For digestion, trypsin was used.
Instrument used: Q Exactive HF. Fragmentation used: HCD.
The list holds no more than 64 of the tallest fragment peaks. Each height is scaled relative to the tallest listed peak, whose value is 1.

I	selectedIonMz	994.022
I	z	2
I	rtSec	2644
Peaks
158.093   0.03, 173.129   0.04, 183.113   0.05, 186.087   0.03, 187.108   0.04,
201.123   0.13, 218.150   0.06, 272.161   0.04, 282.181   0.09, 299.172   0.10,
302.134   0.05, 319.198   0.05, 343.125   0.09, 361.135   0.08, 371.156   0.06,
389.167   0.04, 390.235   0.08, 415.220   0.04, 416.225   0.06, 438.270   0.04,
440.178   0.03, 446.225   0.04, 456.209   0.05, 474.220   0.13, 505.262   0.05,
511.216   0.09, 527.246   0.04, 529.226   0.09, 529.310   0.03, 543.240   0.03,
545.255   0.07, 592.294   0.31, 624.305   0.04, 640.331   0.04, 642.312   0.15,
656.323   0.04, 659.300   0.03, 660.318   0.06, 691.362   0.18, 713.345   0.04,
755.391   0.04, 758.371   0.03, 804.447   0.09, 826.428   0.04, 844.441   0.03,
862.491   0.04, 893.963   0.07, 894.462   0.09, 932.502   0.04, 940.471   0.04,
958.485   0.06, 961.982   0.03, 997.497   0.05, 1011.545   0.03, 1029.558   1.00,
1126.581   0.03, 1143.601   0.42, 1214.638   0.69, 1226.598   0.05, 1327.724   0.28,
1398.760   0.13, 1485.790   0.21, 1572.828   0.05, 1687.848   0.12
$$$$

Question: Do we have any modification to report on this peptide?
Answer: Yes - deamidation on N4.

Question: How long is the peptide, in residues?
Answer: Peptide length = 20 residues.

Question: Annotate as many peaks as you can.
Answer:
y2+ +AK: 218.15
y3+ +T: 319.20
y4+ +A: 390.24
y5+ +D: 505.26
y6+ +S: 592.29
y7+ +V: 691.36
y8+ +L: 804.45
y9+ +Q: 932.50
y10+ +P: 1029.56
y11+ +N: 1143.60
y12+ +A: 1214.64
y13+ +I: 1327.72
y14+ +A: 1398.76
y15+ +S: 1485.79
y16+ +S: 1572.83
y17+ +N(deam): 1687.85
y18++ +V: 893.96
b2+ +IS: 201.12
b4+ +VN(deam): 415.22
b7+ +SSA: 660.32
b9+ +IA: 844.44
b10+ +N: 958.49
y10-H2O+: 1011.55
y11-NH3+: 1126.58
b2-H2O+: 183.11
b3-H2O+: 282.18
b7-H2O+: 642.31
b8-H2O+: 755.39
b9-H2O+: 826.43
b10-H2O+: 940.47
a2+: 173.13
AN-CO internal: 158.09
AN internal: 186.09
SV internal: 187.11
SAI internal: 272.16
IAN internal: 299.17
SVN(deam) internal: 302.13
N(deam)SSA internal: 361.14
SVN(deam)S internal: 389.17
PQLV internal: 438.27
PQLVSD internal: 640.33
y18++ M+1: 894.46

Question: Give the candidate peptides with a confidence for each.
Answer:
  ISVN(deam)SSAIANPQLVSDATAK | 99%

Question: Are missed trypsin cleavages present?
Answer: Missed sites: 0.

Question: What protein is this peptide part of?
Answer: Imidazole glycerol phosphate synthase subunit HisF (hisF, Q0K693), residues 100 to 119.